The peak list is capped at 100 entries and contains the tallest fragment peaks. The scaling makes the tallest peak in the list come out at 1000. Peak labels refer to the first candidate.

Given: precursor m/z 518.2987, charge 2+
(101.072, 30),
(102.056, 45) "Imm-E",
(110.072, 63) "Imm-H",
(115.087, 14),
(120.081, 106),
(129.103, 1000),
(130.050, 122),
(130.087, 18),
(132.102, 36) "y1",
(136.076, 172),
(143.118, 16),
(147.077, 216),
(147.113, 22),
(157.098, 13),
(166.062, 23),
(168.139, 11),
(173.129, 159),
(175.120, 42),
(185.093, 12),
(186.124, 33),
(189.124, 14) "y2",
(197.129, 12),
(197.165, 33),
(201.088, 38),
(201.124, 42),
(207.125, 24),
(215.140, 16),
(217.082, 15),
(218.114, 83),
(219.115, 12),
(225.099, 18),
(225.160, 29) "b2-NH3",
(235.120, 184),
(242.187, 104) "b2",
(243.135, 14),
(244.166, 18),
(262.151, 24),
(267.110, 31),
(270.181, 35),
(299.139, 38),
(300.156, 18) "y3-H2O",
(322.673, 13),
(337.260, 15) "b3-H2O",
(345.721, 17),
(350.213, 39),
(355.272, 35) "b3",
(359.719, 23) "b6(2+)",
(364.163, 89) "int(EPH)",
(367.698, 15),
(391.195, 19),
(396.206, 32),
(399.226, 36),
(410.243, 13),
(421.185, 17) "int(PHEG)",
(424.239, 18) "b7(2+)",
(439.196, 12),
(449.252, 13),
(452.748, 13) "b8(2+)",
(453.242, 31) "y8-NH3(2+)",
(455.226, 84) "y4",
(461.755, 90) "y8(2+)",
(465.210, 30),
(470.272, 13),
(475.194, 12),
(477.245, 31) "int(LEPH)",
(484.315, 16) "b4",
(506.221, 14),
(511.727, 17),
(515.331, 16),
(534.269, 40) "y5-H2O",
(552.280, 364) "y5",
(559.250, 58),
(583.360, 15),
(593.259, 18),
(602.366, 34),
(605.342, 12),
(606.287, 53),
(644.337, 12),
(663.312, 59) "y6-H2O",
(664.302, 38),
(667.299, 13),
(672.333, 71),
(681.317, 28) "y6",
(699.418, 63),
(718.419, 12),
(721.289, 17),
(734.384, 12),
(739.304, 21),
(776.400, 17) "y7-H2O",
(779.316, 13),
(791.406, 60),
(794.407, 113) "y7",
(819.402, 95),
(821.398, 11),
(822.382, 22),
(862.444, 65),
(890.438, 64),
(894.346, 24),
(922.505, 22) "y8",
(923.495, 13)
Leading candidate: LKLEPHEGL
Confidence in the match: near certain, 99%
Modified residues: none
Elemental formula: C47H78N12O14
Theoretical neutral mass: 1034.5760 Da
Cleavages seen: 8 of 8
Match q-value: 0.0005
From protein: Amino acid transporter heavy chain SLC3A2 (SLC3A2, P08195)

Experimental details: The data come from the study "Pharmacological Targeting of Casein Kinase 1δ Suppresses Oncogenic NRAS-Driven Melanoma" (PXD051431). The sample comes from Homo sapiens. Protein cleavage by trypsin. Spectra from Q Exactive, fragmentation method HCD.